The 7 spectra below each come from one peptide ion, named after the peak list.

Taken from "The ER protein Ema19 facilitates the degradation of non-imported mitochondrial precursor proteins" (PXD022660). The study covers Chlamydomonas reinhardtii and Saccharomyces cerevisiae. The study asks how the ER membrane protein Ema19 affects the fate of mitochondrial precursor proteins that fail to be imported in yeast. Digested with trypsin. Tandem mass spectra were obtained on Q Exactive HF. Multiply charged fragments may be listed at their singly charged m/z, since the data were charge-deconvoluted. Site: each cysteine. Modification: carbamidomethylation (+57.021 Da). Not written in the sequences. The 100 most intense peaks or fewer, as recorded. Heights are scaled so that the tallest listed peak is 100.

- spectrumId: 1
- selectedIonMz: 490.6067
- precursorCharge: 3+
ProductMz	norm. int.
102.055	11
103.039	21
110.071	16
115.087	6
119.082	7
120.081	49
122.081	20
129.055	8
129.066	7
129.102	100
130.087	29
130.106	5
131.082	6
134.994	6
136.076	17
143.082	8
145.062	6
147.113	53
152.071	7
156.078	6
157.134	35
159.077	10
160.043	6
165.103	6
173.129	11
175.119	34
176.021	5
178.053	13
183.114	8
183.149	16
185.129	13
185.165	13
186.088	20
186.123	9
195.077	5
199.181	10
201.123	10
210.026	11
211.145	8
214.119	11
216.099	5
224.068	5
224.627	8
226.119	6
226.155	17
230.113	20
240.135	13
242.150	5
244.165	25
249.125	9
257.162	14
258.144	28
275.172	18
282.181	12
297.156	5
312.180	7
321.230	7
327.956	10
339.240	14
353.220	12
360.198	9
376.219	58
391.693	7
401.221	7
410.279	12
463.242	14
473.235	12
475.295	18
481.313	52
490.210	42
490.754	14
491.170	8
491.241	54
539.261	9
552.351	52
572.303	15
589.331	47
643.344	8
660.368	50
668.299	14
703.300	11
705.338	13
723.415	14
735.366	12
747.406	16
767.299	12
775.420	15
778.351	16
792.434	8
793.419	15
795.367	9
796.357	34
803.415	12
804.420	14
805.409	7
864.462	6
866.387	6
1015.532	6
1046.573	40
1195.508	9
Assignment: KPIAAANGSANVTQK (very high, 99%)
Formula: C62H108N20O21
Calculated monoisotopic mass: 1468.7998 Da
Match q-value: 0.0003
Neutral mass: 1468.798 Da
Identified fragments: 129.102 (y(1)-H2O); 130.087 (y(1)-NH3); 130.106 (y(1)-H2O iso1); 147.113 (y(1)); 214.119 (internal-AAA); 216.099 (internal-GSA); 226.155 (b(2)); 257.162 (y(2)-H2O); 258.144 (y(2)-NH3); 275.172 (y(2)); 282.181 (internal-PIA); 321.230 (b(3)-H2O); 339.240 (b(3)); 353.220 (internal-PIAA); 376.219 (y(3)); 410.279 (b(4)); 481.313 (b(5)); 552.351 (b(6)); 572.303 (y(5)-NH3); 589.331 (y(5)); 643.344 (y(6)-NH3); 660.368 (y(6)); 723.415 (b(8)); 747.406 (y(7)); 792.434 (b(9)-H2O); 793.419 (b(9)-NH3); 804.420 (y(8)); 864.462 (b(10)-NH3)

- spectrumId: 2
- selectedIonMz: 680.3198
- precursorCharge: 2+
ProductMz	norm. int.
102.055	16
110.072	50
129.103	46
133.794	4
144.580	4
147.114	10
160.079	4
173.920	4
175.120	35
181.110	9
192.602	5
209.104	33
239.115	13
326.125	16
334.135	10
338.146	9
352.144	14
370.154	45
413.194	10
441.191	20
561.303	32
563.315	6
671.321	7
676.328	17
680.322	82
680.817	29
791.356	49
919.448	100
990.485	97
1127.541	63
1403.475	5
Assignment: MTHAKDDSEVAR (very high, 99%)
Formula: C54H90N18O21S
Calculated monoisotopic mass: 1358.6249 Da
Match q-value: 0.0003
Neutral mass: 1358.625 Da
Identified fragments: 102.055 (imm E); 110.072 (imm H); 175.120 (y(1)); 181.110 (internal-HA-CO); 209.104 (internal-HA); 239.115 (internal-TH); 352.144 (b(3)-H2O); 370.154 (b(3)); 413.194 (a(4)); 441.191 (b(4)); 561.303 (y(5)); 671.321 (p-H2O++); 676.328 (y(6)); 680.322 (p++); 791.356 (y(7)); 919.448 (y(8)); 990.485 (y(9)); 1127.541 (y(10))

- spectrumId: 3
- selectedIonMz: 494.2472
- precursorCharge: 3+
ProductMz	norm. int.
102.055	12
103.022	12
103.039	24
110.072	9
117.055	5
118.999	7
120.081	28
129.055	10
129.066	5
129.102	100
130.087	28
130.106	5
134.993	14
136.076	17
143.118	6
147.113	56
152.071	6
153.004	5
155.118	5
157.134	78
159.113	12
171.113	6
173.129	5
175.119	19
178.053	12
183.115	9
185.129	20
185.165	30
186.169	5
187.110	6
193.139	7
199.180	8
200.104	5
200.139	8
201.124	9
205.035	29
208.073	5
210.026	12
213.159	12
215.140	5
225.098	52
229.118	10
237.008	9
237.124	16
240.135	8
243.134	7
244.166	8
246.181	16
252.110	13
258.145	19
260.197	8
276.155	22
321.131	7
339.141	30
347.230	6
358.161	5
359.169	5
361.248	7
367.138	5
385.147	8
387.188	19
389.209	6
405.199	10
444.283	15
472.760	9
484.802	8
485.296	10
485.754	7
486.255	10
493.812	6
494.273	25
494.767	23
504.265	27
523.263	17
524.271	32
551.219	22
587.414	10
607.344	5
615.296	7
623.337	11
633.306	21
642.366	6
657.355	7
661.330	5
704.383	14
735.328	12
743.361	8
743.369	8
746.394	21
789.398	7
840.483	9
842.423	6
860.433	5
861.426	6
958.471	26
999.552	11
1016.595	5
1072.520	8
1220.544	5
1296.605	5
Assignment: AISHNPDLEVEEK (very high, 99%)
Formula: C63H101N17O24
Calculated monoisotopic mass: 1479.7205 Da
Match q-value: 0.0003
Neutral mass: 1479.720 Da
Identified fragments: 102.055 (imm E); 110.072 (imm H); 129.102 (y(1)-H2O); 130.087 (y(1)-NH3); 130.106 (y(1)-H2O iso1); 147.113 (y(1)); 157.134 (a(2)); 185.129 (b(2)); 244.166 (a(3)); 258.145 (y(2)-H2O); 276.155 (y(2)); 321.131 (internal-SHN-H2O); 339.141 (internal-SHN); 358.161 (internal-DLE); 359.169 (b(7)-H2O++); 387.188 (y(3)-H2O); 405.199 (y(3)); 486.255 (y(4)-H2O); 504.265 (y(4)); 523.263 (b(5)); 615.296 (y(5)-H2O); 633.306 (y(5)); 746.394 (y(6)); 861.426 (y(7)); 958.471 (y(8)); 1072.520 (y(9)); 1296.605 (y(11))

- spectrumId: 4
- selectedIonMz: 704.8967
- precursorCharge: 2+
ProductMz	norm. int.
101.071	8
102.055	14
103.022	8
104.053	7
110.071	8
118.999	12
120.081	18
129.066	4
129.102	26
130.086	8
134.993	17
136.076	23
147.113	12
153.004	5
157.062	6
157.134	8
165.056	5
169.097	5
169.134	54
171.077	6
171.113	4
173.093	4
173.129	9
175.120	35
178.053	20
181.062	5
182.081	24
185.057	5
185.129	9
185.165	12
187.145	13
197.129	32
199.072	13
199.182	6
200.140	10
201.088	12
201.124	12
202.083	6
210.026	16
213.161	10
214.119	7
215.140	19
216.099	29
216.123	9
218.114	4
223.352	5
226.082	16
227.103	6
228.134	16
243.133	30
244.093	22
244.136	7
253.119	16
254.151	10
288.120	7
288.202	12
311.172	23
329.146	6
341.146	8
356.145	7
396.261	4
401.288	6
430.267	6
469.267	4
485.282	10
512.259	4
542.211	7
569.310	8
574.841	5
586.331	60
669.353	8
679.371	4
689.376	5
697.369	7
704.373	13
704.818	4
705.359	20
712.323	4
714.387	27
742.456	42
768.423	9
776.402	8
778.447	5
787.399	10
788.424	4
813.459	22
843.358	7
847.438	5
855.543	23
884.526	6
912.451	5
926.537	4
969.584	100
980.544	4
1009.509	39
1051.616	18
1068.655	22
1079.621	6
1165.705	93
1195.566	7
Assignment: NEPVNINNLLLR (very high, 99%)
Formula: C61H105N19O19
Calculated monoisotopic mass: 1407.7834 Da
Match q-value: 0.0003
Neutral mass: 1407.779 Da
Identified fragments: 102.055 (imm E); 175.120 (y(1)); 216.099 (a(2)); 226.082 (b(2)-H2O); 244.093 (b(2)); 288.202 (y(2)); 311.172 (internal-PVN); 341.146 (b(3)); 401.288 (y(3)); 574.841 (y(10)-NH3++); 742.456 (y(6)); 855.543 (y(7)); 969.584 (y(8)); 1068.655 (y(9)); 1165.705 (y(10))

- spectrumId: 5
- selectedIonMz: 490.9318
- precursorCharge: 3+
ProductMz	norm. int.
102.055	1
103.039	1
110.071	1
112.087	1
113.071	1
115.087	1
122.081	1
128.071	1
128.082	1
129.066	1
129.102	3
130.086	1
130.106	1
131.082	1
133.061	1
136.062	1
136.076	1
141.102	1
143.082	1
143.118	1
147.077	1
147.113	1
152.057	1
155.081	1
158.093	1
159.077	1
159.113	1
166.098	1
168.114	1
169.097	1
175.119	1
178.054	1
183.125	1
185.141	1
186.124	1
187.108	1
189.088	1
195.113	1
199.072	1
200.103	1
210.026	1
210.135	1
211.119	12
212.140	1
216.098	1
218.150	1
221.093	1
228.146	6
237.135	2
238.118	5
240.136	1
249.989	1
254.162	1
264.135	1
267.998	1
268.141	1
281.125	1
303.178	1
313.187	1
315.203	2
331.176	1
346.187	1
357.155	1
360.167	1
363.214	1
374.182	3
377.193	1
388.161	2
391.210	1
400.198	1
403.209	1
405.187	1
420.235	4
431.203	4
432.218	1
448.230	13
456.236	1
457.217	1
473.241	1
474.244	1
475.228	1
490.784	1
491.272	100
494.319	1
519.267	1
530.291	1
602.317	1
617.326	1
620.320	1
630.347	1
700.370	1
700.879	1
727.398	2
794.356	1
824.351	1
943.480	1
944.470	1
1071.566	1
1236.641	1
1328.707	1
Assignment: AAGSLKSEPPEKEK (high, 90%)
Formula: C63H107N17O23
Calculated monoisotopic mass: 1469.7726 Da
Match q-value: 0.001
Neutral mass: 1469.774 Da
Identified fragments: 102.055 (imm E); 115.087 (a(2)); 129.102 (y(1)-H2O); 130.086 (y(1)-NH3); 130.106 (y(1)-H2O iso1); 143.082 (b(2)); 147.113 (y(1)); 200.103 (b(3)); 630.347 (y(5)); 700.370 (y(13)++); 727.398 (y(6)); 943.480 (y(8)); 1071.566 (y(9)); 1328.707 (y(12))

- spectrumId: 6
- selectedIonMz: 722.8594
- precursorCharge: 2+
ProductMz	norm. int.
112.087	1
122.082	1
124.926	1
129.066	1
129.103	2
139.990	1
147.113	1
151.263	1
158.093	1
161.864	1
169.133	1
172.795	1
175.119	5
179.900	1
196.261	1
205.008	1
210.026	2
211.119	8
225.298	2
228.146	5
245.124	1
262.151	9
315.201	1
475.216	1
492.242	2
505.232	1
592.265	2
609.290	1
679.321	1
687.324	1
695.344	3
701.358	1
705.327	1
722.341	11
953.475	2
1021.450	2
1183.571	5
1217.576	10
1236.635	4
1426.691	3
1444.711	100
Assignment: ARPVNTNAETESR (high, 90%)
Formula: C57H97N21O23
Calculated monoisotopic mass: 1443.7066 Da
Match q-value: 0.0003
Neutral mass: 1443.704 Da
Identified fragments: 112.087 (imm R-NH3); 158.093 (y(1)-NH3); 175.119 (y(1)); 211.119 (b(2)-NH3); 228.146 (b(2)); 245.124 (y(2)-NH3); 262.151 (y(2)); 475.216 (y(4)-NH3); 492.242 (y(4)); 609.290 (y(11)++); 953.475 (b(9)); 1021.450 (y(9)); 1183.571 (b(11)); 1217.576 (y(11)); 1444.711 (p)

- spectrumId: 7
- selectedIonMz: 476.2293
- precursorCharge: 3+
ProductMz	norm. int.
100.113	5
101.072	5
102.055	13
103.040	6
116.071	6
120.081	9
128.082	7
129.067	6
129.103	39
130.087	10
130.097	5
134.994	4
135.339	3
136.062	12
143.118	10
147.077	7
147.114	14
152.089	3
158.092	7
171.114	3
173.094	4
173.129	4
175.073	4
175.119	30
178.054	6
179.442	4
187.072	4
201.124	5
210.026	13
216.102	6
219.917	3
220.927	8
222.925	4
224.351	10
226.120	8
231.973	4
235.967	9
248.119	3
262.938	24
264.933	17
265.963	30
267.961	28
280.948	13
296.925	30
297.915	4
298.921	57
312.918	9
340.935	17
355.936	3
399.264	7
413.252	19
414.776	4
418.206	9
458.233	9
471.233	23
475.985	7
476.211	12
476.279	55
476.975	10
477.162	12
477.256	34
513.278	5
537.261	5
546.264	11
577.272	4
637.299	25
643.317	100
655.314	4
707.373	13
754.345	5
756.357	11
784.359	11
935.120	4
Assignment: QRGEPSEPQQDR (very high, 99%)
Formula: C56H91N21O23
Calculated monoisotopic mass: 1425.6597 Da
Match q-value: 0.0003
Neutral mass: 1425.666 Da
Identified fragments: 101.072 (a(1)); 102.055 (imm E); 158.092 (y(1)-NH3); 175.119 (y(1)); 418.206 (y(3)); 471.233 (b(4)); 546.264 (y(4)); 643.317 (y(5)); 655.314 (b(6)); 754.345 (y(6)-H2O); 784.359 (b(7))